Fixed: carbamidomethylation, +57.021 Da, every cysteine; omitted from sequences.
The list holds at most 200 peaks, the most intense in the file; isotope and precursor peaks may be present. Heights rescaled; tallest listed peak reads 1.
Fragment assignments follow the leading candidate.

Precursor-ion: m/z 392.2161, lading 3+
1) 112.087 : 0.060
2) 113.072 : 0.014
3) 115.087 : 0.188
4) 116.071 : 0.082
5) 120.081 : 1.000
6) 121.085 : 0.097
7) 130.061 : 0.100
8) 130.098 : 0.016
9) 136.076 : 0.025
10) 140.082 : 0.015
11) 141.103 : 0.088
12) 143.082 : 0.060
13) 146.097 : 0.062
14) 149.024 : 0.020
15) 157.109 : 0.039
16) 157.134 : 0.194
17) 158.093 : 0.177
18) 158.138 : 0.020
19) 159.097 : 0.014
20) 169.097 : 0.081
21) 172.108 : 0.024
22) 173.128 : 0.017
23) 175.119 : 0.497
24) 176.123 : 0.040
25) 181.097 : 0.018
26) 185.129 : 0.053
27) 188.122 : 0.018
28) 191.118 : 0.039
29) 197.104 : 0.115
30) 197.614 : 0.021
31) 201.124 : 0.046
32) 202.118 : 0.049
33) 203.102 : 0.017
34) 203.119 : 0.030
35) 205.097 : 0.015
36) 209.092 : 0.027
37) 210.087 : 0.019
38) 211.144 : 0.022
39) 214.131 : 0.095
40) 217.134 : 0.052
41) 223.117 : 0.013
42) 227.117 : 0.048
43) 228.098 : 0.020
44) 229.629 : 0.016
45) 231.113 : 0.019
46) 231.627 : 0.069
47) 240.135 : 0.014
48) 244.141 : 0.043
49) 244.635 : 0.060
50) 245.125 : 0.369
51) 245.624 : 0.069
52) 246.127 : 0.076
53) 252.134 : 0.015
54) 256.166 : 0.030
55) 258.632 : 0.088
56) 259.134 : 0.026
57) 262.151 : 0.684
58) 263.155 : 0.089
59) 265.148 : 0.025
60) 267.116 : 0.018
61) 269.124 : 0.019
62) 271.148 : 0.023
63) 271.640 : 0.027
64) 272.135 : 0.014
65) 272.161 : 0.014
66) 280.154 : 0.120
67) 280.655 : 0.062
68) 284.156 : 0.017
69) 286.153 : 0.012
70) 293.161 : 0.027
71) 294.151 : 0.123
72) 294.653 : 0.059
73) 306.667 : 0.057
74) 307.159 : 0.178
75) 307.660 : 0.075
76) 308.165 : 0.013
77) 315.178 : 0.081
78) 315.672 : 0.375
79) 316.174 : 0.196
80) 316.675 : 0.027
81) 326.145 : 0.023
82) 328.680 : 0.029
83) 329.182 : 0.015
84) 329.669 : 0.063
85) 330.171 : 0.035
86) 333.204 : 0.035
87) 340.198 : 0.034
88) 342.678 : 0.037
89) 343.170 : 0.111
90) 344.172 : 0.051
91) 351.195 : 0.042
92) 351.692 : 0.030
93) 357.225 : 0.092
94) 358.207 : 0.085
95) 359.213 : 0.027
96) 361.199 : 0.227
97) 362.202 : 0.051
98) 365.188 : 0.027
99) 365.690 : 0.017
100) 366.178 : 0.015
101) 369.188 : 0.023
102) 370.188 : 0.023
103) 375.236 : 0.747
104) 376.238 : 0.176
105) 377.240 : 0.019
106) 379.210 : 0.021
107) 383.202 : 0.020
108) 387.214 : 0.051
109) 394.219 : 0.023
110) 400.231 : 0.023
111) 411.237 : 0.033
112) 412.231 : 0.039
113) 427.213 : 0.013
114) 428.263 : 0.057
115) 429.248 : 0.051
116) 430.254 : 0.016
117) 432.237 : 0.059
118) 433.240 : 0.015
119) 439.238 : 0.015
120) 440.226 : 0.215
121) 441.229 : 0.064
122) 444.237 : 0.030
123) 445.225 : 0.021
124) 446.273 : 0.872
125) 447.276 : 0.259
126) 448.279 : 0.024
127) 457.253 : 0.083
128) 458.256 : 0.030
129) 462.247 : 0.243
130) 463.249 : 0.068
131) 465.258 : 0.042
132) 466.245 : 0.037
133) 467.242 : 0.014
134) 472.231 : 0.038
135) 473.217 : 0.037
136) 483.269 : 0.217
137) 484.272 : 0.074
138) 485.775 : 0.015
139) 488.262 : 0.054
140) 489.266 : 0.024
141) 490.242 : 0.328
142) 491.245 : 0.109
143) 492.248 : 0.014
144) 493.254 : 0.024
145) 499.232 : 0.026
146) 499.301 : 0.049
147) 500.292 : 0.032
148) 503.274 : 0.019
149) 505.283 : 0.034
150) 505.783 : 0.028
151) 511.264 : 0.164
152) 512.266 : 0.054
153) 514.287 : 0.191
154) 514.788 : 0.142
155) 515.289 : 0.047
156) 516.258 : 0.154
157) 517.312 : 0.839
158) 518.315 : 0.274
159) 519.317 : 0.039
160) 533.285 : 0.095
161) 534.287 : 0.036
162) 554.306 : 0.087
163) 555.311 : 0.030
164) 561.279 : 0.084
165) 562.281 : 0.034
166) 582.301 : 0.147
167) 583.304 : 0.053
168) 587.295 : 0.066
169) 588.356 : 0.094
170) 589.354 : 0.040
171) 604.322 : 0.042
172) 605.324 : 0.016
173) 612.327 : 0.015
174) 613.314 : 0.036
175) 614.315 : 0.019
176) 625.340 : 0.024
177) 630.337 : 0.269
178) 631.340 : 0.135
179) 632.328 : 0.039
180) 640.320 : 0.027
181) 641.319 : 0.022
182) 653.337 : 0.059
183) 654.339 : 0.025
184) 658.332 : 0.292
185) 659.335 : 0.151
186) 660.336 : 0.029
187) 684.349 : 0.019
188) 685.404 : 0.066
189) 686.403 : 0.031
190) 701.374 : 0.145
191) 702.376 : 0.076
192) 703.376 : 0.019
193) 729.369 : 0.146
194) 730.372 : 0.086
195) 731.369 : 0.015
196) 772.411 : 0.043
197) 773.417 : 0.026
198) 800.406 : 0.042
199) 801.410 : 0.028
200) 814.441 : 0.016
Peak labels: 175.119 = y1; 262.151 = y2; 375.236 = y3; 188.122 = y3²⁺; 446.273 = y4; 517.312 = y5; 685.404 = y7; 814.441 = y8; 485.775 = y9²⁺; 514.287 = y10²⁺; 205.097 = b2; 361.199 = b3; 490.242 = b4; 587.295 = b5; 294.151 = b5²⁺; 658.332 = b6; 329.669 = b6²⁺; 729.369 = b7; 365.188 = b7²⁺; 800.406 = b8; 457.253 = b9²⁺; 157.109 = y1-H2O; 158.093 = y1-NH3; 244.141 = y2-H2O; 245.125 = y2-NH3; 357.225 = y3-H2O; 358.207 = y3-NH3; 428.263 = y4-H2O; 429.248 = y4-NH3; 499.301 = y5-H2O; 505.283 = y10-H2O²⁺; 472.231 = b4-H2O; 473.217 = b4-NH3; 640.320 = b6-H2O; 333.204 = a3; 462.247 = a4; 630.337 = a6; 701.374 = a7; 772.411 = a8; 115.087 = internal AA-CO; 141.103 = internal PA-CO; 143.082 = internal AA; 157.134 = internal AI-CO; 169.097 = internal PA; 173.128 = internal IS-CO; 185.129 = internal AI; 201.124 = internal IS; 214.131 = internal GR; 240.135 = internal PAA; 256.166 = internal AAI; 272.161 = internal AIS; 286.153 = internal RE; 343.170 = internal GRE; 383.202 = internal REP; 440.226 = internal GREP; 112.087 = immonium R-NH3; 120.081 = immonium F; 121.085 = immonium F+i; 158.138 = internal AI-CO+i; 159.097 = y1-NH3+i; 176.123 = y1+i; 246.127 = y2-NH3+i; 263.155 = y2+i; 294.653 = b5²⁺+i; 330.171 = b6²⁺+i; 344.172 = internal GRE+i; 359.213 = y3-NH3+i; 362.202 = b3+i; 365.690 = b7²⁺+i; 376.238 = y3+i; 377.240 = y3+2i; 430.254 = y4-NH3+i; 441.229 = internal GREP+i; 447.276 = y4+i; 448.279 = y4+2i; 463.249 = a4+i; 491.245 = b4+i; 492.248 = b4+2i; 505.783 = y10-H2O²⁺+i; 514.788 = y10²⁺+i; 515.289 = y10²⁺+2i; 518.315 = y5+i; 519.317 = y5+2i; 631.340 = a6+i; 641.319 = b6-H2O+i; 659.335 = b6+i; 660.336 = b6+2i; 686.403 = y7+i; 702.376 = a7+i; 703.376 = a7+2i; 730.372 = b7+i; 731.369 = b7+2i; 773.417 = a8+i; 801.410 = b8+i
Hits:
1. FGREPAAAISR (99%)
Mods: none | Chemical formula: C51H83N17O15 | Theoretical neutral mass: 1173.6255 Da | Mass error: +0.9 ppm | Matched intensity: 70% | Residues the ladder does not order: none

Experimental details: The origin of the sample is Homo sapiens. Precursor fragmentation: HCD.